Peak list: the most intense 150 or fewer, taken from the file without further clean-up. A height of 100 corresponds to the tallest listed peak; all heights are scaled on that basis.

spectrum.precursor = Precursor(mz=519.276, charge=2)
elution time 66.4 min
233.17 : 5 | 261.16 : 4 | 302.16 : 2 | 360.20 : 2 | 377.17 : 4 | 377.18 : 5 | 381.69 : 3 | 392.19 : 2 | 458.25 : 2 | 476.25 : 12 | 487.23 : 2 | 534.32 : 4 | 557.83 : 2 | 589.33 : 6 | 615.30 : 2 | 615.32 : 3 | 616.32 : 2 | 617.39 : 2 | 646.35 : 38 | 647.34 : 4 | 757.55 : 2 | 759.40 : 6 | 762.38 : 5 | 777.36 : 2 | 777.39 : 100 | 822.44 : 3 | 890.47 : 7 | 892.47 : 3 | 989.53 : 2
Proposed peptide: FIMGLVSDR [99%]
Chemical formula: C46H76N12O13S
Monoisotopic mass: 1036.5376 Da
Measured neutral mass: 1036.537 Da
Order not shown by the fragments: S7-R9
Ions assigned: a2+ 233.17, b2+ 261.16, int. IMG 302.16, y3+ 377.18, b3+ 392.19, y4+ 476.25, y5+ 589.33, y6+ 646.35, y7-H2O+ 759.40, y7+ 777.39, y8+ 890.47

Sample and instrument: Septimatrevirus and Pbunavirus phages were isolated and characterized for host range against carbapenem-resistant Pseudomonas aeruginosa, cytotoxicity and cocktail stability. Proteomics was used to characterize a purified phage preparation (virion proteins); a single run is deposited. Peptides were produced with trypsin as the protease. Spectrometer: timsTOF HT.